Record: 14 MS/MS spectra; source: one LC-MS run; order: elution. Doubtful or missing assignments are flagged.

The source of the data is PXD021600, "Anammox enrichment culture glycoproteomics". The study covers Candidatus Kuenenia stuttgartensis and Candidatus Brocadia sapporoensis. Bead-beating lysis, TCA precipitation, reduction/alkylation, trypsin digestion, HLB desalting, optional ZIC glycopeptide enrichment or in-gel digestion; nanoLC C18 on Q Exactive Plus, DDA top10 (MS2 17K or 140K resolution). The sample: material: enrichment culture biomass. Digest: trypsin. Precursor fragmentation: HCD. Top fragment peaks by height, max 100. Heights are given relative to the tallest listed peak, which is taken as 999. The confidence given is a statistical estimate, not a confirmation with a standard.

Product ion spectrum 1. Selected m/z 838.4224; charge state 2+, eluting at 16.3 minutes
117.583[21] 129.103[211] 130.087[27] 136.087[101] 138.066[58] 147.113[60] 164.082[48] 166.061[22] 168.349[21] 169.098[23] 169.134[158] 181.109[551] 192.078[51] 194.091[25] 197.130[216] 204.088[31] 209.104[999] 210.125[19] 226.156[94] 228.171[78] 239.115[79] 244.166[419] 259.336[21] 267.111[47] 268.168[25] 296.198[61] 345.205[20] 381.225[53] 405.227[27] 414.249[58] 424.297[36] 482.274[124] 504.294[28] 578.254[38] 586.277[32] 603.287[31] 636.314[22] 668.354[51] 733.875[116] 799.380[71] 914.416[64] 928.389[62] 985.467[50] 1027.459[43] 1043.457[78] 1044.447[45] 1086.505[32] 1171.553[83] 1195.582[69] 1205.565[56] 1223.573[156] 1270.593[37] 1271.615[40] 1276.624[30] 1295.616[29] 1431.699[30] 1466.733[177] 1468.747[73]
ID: HAPVVKEDMADTHPK selected as M+1
Est. probability: 99%
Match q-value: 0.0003
From protein: Putative hydroxylamine oxidoreductase hao (hao, Q1Q7J1)
Precursor neutral mass: 1674.830 Da (M+1 peak)
Explained peaks: y1-H2O 129.103; y1-NH3 130.087; y1 147.113; internal AP 169.098; internal PV-CO 169.134; a2 181.109; internal PV 197.130; b2 209.104; y2-H2O 226.156; internal VK 228.171; internal TH 239.115; y2 244.166; internal APV 268.168; internal PVV 296.198; y3 381.225; b4 405.227; internal PVVK 424.297; y4 482.274; b5 504.294; y10++ 586.277; y13++ 733.875; y7 799.380; y8 914.416; y9 1043.457; y10 1171.553; y13 1466.733

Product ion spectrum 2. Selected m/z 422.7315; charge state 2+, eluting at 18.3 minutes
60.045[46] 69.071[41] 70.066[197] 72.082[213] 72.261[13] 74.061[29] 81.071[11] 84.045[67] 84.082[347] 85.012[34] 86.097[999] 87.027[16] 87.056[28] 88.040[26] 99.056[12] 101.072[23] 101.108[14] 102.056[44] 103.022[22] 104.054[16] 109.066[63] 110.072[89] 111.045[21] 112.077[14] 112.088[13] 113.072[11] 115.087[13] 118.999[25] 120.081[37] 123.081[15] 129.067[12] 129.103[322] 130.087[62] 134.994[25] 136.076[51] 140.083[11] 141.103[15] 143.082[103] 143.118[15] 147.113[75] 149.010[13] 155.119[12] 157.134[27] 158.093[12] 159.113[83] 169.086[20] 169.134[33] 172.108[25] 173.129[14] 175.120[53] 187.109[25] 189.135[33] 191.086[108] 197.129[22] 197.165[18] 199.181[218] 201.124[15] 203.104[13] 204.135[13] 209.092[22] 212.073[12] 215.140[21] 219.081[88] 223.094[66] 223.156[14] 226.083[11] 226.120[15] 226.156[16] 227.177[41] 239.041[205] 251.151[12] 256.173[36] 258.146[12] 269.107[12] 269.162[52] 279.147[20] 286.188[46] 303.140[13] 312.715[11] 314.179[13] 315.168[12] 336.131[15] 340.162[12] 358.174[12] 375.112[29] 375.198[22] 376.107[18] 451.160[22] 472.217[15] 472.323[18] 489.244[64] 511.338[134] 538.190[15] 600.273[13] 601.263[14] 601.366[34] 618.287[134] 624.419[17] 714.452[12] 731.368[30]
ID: LLENGE(me)R
Est. probability: 70%
Precursor neutral mass: 843.448 Da
Explained peaks: imm(E-H2O) 84.045; imm(L/I) 86.097; imm(N) 87.056; imm(E) 102.056; imm(R-NH3) 112.088; y1-NH3 158.093; y1 175.120; a2 199.181; b2 227.177; y3-NH3 358.174; y3 375.198; y4-NH3 472.217; y4 489.244; y5-H2O 600.273; y5-NH3 601.263; y5 618.287; y6 731.368

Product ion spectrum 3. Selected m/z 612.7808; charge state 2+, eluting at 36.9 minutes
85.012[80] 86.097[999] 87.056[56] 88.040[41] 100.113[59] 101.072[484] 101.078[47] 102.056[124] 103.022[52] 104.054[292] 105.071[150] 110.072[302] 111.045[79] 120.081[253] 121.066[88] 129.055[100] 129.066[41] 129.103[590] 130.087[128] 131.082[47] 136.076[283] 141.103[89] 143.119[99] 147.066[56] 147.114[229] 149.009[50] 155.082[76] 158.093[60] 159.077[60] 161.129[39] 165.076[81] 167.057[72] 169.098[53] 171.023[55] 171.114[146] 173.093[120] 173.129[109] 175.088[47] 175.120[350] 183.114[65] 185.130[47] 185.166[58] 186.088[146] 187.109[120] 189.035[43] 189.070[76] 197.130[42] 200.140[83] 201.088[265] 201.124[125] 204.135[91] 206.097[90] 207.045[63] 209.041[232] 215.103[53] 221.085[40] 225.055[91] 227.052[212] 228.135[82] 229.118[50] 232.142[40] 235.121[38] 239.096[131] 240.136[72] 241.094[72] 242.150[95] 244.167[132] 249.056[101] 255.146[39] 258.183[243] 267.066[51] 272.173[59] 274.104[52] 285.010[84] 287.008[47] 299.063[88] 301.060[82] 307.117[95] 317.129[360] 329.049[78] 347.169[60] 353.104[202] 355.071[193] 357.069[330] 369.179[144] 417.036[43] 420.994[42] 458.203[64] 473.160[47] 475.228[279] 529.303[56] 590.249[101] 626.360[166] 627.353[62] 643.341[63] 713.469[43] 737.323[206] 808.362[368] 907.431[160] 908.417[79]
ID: MGQVAFDQGDR selected as M+1
Est. probability: 99%
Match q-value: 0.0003
From protein: ATP-dependent zinc metalloprotease FtsH (ftsH, Q1PZ31)
Precursor neutral mass: 1223.547 Da (M+1 peak)
Explained peaks: imm(D) 88.040; imm(Q) 101.072; imm(M) 104.054; imm(F) 120.081; y1-NH3 158.093; y1 175.120; b2 189.070; b3 317.129; y3 347.169; y4-NH3 458.203; y4 475.228; y5 590.249; y6 737.323; y7 808.362; y8 907.431

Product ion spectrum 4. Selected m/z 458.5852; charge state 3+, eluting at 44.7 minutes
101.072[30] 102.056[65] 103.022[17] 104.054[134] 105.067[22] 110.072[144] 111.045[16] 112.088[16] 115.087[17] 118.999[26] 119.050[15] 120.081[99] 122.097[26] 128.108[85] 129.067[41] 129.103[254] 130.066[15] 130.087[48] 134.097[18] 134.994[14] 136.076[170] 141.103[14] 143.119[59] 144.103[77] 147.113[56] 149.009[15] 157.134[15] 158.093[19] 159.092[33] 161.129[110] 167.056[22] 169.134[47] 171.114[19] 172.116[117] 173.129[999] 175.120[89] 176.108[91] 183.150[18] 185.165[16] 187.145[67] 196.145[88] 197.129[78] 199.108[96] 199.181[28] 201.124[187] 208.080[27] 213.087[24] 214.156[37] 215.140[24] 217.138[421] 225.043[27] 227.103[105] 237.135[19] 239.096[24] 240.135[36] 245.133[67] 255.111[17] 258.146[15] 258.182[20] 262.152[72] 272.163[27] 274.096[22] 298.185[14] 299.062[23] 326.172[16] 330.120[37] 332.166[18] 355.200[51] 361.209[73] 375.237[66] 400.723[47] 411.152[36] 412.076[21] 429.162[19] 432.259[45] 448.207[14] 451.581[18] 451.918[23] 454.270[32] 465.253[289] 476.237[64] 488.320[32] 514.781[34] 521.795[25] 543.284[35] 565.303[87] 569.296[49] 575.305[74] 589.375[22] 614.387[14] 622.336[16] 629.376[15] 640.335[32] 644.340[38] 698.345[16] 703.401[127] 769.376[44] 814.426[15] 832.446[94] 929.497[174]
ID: SIMLPEKVDAE(me)K
Est. probability: 85%
Mass error: +4.8 ppm
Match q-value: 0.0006
From protein: Similar to small heat shock protein (hsp, Q1PVQ2)
Precursor neutral mass: 1372.734 Da
Explained peaks: imm(E) 102.056; imm(M) 104.054; y1-H2O 129.103; y1-NH3 130.087; y1 147.113; a2 173.129; b2 201.124; y2-H2O 272.163; b3 332.166; internal PEK 355.200; y3 361.209; internal PEKV 454.270; y8++ 465.253; y4 476.237; y9++ 521.795; internal PEKVD 569.296; y5 575.305; internal PEKVDA 640.335; y6 703.401; y7-H2O 814.426; y7 832.446; y8 929.497

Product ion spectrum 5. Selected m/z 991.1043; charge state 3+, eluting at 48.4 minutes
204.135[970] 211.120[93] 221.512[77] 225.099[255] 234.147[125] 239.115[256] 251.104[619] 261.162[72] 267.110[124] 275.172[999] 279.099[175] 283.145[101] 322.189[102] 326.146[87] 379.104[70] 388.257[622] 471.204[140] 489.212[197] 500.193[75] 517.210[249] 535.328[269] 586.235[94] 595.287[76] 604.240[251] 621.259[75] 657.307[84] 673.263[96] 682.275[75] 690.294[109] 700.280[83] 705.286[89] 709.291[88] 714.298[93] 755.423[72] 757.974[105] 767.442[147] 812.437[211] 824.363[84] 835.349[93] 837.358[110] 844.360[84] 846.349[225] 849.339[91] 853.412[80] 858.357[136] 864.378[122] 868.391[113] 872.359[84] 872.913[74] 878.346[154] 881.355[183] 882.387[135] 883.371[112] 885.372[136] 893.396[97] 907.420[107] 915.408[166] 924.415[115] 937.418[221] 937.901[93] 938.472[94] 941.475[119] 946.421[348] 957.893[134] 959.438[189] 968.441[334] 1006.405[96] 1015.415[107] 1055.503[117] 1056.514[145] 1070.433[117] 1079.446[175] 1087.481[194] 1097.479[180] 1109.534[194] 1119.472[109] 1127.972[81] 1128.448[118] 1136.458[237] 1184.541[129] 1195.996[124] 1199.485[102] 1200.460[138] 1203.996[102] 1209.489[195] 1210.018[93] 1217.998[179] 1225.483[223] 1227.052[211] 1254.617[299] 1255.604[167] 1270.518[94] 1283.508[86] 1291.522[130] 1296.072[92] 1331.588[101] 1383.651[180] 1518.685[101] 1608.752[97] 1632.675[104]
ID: DYTHSNYSQEHSHEAQNEGGYFLAGK selected as M+2
Est. probability: 99%
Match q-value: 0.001
From protein: Exported protein (KsCSTR_37890, Q1Q637)
Precursor neutral mass: 2970.291 Da (M+2 peak)
Explained peaks: y2 204.135; internal TH-CO 211.120; internal HS 225.099; internal TH 239.115; a2 251.104; internal FL 261.162; internal EH 267.110; y3 275.172; b2 279.099; internal THS 326.146; y4 388.257; a4 489.212; b4 517.210; y5 535.328; b5-H2O 586.235; b5 604.240; b11-NH3++ 673.263; b6-H2O 700.280; y7 755.423; y8 812.437; b14-H2O++ 849.339; y16++ 872.913; b7 881.355; y17++ 937.418; y9 941.475; b16++ 957.893; b17-NH3++ 1006.405; b18-H2O++ 1070.433; b18++ 1079.446; b20++ 1136.458; b21-NH3++ 1209.489; b21++ 1217.998; b10 1225.483; y22++ 1227.052; y12 1254.617; b22++ 1291.522; y13 1383.651

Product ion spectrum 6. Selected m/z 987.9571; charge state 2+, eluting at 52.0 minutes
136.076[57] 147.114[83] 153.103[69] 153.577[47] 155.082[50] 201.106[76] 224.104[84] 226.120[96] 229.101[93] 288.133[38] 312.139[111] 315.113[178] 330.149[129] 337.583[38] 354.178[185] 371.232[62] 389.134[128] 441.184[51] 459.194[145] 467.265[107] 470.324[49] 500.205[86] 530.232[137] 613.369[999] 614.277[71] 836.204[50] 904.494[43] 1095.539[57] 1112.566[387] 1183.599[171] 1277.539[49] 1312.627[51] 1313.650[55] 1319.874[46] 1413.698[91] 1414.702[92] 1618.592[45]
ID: ATC(cam)PMTEAPSEADPQQLK selected as M+1
Est. probability: 90%
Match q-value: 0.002
From protein: Aspartate--tRNA(Asp/Asn) ligase (aspS, Q1PXT3)
Precursor neutral mass: 1973.900 Da (M+1 peak)
Explained peaks: y1 147.114; b2-H2O 155.082; internal PM-CO 201.106; internal PQ 226.120; internal PM 229.101; internal PMT-H2O 312.139; b3-H2O 315.113; internal PMT 330.149; internal PQQ 354.178; y3-NH3 371.232; internal C(cam)PM 389.134; internal PMTE 459.194; internal PQQL 467.265; internal PMTEA 530.232; y5 613.369; y10-NH3 1095.539; y10 1112.566; y11 1183.599; y12 1312.627; y13 1413.698; y13 isotope 1414.702

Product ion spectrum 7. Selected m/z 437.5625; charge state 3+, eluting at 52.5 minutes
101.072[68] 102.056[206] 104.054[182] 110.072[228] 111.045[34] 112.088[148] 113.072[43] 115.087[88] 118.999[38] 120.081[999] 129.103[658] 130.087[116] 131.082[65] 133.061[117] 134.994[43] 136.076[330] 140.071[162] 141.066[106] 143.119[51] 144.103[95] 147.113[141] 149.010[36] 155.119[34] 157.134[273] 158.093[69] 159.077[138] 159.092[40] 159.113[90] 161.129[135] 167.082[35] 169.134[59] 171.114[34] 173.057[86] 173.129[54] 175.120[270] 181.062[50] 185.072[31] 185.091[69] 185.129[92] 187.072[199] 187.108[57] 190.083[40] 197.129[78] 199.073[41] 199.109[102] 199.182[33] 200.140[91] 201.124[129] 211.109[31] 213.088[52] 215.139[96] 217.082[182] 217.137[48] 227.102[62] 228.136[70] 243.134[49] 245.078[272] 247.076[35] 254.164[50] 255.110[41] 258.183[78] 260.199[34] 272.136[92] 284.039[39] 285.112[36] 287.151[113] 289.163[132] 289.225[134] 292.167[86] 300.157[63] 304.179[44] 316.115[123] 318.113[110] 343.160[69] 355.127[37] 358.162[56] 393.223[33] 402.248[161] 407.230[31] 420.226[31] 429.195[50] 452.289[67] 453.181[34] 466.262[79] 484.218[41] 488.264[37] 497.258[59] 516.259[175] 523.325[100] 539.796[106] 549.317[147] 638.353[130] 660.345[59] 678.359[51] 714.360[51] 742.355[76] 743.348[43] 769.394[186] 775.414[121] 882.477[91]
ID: LADELMDAYK(me)K
Est. probability: 75%
Precursor neutral mass: 1309.666 Da
Explained peaks: imm(E) 102.056; imm(M) 104.054; y1-H2O 129.103; y1-NH3 130.087; imm(Y) 136.076; y1 147.113; a2 157.134; b2 185.129; y2 289.225; b3 300.157; b4 429.195; y3 452.289; y8-H2O++ 497.258; y4 523.325; y5 638.353; y6 769.394; y7 882.477

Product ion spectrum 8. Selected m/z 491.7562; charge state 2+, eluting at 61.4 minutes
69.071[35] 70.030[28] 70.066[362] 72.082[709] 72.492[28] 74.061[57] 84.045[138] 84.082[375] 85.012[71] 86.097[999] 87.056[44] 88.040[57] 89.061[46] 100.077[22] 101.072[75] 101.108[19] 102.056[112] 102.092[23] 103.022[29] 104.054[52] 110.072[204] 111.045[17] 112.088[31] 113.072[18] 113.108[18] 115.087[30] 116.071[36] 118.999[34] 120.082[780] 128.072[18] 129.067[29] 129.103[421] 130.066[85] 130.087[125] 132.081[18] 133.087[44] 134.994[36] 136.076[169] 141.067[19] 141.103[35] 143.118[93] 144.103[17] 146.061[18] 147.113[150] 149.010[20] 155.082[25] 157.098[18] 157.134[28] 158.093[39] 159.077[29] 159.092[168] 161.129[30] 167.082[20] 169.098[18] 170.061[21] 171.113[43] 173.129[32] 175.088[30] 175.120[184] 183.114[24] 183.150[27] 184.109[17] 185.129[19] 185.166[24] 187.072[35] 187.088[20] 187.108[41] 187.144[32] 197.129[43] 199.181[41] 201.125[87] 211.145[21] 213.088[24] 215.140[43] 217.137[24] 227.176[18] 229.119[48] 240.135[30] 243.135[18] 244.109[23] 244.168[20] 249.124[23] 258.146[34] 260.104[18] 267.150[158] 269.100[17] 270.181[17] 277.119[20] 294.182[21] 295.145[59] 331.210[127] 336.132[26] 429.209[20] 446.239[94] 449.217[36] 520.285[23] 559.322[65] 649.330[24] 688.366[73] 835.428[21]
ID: FFEIN(deam)GVR
Est. probability: 85%
Mass error: +6.0 ppm
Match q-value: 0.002
From protein: FAD:protein FMN transferase (apbE, Q1Q6M7)
Precursor neutral mass: 981.498 Da
Explained peaks: imm(V) 72.082; imm(E-H2O) 84.045; imm(L/I) 86.097; imm(E) 102.056; imm(R-NH3) 112.088; imm(F) 120.082; internal GV-CO 129.103; internal GV 157.098; y1-NH3 158.093; y1 175.120; internal IN(deam)-CO 201.125; internal EI-CO 215.140; internal IN(deam) 229.119; internal EI 243.135; internal FE-CO 249.124; a2 267.150; internal FE 277.119; b2 295.145; y3 331.210; y4-NH3 429.209; y4 446.239; y5 559.322; y6 688.366; y7 835.428

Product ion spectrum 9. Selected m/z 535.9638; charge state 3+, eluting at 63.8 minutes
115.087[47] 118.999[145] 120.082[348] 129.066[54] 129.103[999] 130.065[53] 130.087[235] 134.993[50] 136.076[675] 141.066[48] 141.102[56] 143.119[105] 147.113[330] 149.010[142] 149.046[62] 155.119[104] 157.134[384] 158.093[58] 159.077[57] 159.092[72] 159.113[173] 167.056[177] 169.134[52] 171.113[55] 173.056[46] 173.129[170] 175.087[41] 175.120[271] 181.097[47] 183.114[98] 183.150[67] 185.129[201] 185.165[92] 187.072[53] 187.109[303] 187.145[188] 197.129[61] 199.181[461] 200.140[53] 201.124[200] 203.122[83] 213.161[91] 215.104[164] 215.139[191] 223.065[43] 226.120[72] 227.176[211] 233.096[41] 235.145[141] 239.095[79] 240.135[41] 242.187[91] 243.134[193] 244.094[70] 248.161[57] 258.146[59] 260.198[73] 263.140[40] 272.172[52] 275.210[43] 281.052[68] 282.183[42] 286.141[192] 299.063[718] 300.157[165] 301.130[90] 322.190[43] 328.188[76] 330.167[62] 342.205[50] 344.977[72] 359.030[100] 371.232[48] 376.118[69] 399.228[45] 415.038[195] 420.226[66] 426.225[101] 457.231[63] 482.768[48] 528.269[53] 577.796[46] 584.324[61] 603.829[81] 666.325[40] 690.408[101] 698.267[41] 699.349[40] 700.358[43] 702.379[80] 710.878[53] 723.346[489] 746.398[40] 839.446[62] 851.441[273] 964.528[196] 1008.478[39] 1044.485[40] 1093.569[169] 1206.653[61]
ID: IADVLELKGENTFR selected as M+1
Est. probability: 99%
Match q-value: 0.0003
From protein: DNA polymerase beta (polX, Q1Q353)
Precursor neutral mass: 1604.870 Da (M+1 peak)
Explained peaks: imm(F) 120.082; a2 157.134; y1-NH3 158.093; y1 175.120; b2 185.129; internal ADV 286.141; b3 300.157; y2 322.190; internal DVL 328.188; internal VLE 342.205; a4 371.232; b4 399.228; y7++ 426.225; internal DVLE 457.231; y8++ 482.768; y10++ 603.829; y5 666.325; y12++ 710.878; y6 723.346; y13++ 746.398; y7 851.441; y8 964.528; y9 1093.569; y10 1206.653

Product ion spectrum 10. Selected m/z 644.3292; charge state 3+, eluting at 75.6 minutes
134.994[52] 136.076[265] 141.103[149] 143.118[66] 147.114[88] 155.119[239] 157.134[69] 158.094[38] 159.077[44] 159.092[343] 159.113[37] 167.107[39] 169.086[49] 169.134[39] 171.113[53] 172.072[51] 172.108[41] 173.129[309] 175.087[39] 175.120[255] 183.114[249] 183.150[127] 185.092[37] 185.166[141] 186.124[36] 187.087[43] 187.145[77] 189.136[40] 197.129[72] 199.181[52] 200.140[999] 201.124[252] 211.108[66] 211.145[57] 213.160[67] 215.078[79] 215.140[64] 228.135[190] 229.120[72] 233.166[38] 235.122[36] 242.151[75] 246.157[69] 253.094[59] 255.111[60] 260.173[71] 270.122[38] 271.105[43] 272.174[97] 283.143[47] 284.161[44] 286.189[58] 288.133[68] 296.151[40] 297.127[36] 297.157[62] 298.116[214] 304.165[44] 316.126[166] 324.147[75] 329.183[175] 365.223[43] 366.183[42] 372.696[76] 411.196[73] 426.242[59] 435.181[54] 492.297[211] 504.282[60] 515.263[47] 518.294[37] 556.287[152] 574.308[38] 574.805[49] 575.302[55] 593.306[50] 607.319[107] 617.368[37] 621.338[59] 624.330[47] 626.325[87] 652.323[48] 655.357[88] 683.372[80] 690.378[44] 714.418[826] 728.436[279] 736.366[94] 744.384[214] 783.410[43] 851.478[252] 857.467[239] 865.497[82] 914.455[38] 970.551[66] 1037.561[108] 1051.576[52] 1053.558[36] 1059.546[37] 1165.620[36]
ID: no confident match
Precursor neutral mass: 1929.966 Da

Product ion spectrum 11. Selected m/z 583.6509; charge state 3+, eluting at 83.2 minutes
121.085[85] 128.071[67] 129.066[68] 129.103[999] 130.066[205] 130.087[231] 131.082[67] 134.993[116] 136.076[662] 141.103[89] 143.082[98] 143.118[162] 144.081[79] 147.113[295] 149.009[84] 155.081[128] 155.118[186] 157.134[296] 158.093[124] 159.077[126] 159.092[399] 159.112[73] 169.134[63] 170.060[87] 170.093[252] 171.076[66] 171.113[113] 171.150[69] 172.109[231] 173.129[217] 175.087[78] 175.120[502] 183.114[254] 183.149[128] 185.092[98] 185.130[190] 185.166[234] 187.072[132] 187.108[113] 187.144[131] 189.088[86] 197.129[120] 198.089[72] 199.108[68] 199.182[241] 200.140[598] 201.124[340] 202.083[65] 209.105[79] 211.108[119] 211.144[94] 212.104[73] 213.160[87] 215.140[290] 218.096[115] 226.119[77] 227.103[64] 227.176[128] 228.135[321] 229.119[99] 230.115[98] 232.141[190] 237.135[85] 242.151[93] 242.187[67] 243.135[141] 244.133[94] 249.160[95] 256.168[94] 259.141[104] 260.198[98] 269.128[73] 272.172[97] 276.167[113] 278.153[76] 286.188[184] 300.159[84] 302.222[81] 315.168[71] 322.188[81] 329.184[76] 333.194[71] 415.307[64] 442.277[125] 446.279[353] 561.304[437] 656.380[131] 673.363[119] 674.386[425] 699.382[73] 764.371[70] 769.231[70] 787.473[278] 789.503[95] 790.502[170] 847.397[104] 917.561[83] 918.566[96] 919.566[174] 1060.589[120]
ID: NITSTGESGLLLDAVTR selected as M+2
Est. probability: 99%
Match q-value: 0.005
From protein: Ion-translocating oxidoreductase complex subunit D (rfnD, Q1Q5X4)
Precursor neutral mass: 1747.931 Da (M+2 peak)
Explained peaks: y1-NH3 158.093; y1 175.120; a2 200.140; b2-NH3 211.108; b2 228.135; y2-NH3 259.141; y2 276.167; internal LDA 300.159; b3 329.184; y4 446.279; y5 561.304; y6-H2O 656.380; y6 674.386; y7 787.473

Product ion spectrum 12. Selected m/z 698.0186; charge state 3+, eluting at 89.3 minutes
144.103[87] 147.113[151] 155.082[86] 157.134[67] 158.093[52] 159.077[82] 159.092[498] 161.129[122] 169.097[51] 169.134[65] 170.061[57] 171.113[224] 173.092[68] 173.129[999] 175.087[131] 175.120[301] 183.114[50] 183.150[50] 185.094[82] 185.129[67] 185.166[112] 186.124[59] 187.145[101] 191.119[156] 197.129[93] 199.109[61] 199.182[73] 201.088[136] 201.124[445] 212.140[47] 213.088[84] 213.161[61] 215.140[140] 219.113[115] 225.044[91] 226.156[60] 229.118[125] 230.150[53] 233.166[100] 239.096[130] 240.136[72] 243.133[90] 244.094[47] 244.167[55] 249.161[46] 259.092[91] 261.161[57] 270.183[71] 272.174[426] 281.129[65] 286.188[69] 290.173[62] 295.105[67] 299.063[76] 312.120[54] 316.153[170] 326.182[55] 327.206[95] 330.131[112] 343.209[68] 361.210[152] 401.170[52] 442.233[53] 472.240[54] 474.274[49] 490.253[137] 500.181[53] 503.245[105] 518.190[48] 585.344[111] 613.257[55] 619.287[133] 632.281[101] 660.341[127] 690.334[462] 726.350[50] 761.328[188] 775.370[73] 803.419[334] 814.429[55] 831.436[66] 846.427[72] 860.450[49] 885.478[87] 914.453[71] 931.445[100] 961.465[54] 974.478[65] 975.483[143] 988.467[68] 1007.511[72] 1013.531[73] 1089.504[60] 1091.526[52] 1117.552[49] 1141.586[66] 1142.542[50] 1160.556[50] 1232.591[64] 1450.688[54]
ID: SLDPTKFADWQIAEEAE(me)K
Est. probability: 65%
Other contenders: SLDPTKFADWQIAEEAEK(me) (25%)
From protein: Formate--tetrahydrofolate ligase (ftsH, Q1PUK7)
Precursor neutral mass: 2091.034 Da
Explained peaks (first sequence): y1 147.113; imm(W) 159.092; a2 173.129; b2-H2O 183.114; b2 201.124; y2 290.173; internal AEE-H2O 312.120; b3 316.153; internal PTK 327.206; internal AEE 330.131; y3 361.210; internal AEEA 401.170; internal DPTK 442.233; y4-H2O 472.240; internal PTKF 474.274; y4 490.253; y5 619.287; internal PTKFAD 660.341; y6 690.334; y7 803.419; b8 860.450; y8-NH3 914.453; b9 975.483; y9 1117.552; y10 1232.591; y12 1450.688

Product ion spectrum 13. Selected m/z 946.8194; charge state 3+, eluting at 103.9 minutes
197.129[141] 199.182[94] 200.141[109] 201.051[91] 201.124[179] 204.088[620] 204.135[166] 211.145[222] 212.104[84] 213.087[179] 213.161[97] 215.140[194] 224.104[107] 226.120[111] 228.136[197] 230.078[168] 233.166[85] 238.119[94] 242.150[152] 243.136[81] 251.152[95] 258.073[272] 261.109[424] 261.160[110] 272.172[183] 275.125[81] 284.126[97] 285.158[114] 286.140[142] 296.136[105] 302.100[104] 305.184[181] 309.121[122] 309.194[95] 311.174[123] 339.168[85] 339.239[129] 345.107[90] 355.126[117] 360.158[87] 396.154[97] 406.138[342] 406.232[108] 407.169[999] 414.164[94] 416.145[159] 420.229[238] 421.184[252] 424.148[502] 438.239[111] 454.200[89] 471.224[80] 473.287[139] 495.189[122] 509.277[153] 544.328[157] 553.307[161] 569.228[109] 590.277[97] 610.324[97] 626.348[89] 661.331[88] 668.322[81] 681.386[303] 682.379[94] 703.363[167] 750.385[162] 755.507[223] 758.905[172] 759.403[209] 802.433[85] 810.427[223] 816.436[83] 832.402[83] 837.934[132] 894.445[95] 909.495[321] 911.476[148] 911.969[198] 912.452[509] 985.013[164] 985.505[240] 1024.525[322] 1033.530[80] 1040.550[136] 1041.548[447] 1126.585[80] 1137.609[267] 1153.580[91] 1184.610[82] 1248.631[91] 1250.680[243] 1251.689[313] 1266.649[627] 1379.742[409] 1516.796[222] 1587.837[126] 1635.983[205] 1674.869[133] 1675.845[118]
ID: AGLNDDAVLFFSAHIELDVEHAANIR selected as M+1
Est. probability: 99%
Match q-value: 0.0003
From protein: Putative PQQ biosynthesis protein C (pqqC, Q1PYI1)
Precursor neutral mass: 2837.436 Da (M+1 peak)
Explained peaks: b3 242.150; internal GLN 285.158; internal DAV 286.140; internal SAH 296.136; internal DDA 302.100; b4-NH3 339.168; internal NDD 345.107; internal NDDA 416.145; b5-NH3 454.200; b5 471.224; y4 473.287; y5 544.328; b6-NH3 569.228; y6 681.386; y13-NH3++ 750.385; y13++ 758.905; y13++ isotope 759.403; y7 810.427; y15++ 837.934; y8 909.495; y16++ 911.476; y17++ 985.013; y9 1024.525; y18++ 1041.548; y10 1137.609; y11-H2O 1248.631; y11 1266.649; y12 1379.742; y13 1516.796; y14 1587.837; y15 1674.869

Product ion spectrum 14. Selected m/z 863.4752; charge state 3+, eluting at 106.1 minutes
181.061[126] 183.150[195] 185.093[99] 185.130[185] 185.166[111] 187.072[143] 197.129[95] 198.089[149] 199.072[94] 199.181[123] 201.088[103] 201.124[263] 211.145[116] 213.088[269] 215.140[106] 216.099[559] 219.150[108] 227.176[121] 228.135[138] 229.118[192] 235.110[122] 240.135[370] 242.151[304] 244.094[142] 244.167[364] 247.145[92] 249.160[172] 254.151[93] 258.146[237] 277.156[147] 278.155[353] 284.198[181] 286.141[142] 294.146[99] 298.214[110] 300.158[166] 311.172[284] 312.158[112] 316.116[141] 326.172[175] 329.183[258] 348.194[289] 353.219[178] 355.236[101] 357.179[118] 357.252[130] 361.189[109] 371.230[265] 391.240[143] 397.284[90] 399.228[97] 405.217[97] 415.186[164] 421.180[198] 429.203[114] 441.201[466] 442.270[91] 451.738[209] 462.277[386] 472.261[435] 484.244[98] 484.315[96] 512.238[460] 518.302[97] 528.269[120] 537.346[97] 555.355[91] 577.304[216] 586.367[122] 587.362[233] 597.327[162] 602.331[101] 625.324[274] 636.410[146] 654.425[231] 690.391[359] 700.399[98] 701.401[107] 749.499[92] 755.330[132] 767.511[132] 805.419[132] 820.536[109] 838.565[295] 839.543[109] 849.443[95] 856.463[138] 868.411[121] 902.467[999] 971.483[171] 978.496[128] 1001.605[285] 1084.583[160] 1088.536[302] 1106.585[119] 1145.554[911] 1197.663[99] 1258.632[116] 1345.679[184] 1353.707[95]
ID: EKILAVLAYLQSLGGEPDLDAIMK selected as M+1
Est. probability: 80%
Other contenders: EKILAVLAYLQ(deam)SLGGEPDLDAIMK (20%)
From protein: Hypothetical (Diheme) protein (KsCSTR_07890, Q1PZE6)
Precursor neutral mass: 2587.404 Da (M+1 peak)
Explained peaks (first sequence): internal LGG 228.135; b2-H2O 240.135; internal GGE 244.094; b2 258.146; y2 278.155; internal LAV 284.198; internal ILA 298.214; internal LDA 300.158; internal LQS-H2O 311.172; internal PDL 326.172; internal LQS 329.183; internal LAY 348.194; b3-H2O 353.219; internal AVLA 355.236; internal LGGE 357.179; b3 371.230; y3 391.240; internal ILAV 397.284; internal YLQ 405.217; internal DLDA 415.186; internal PDLD 441.201; internal LQSL 442.270; y8++ 451.738; y4 462.277; b4 484.315; internal PDLDA 512.238; b5-H2O 537.346; b5 555.355; y5 577.304; internal PDLDAI 625.324; b6-H2O 636.410; b6 654.425; y6 690.391; b7-H2O 749.499; b7 767.511; y7 805.419; b8-H2O 820.536; y8 902.467; b9 1001.605; y10 1088.536; y11 1145.554; y12 1258.632; y13 1345.679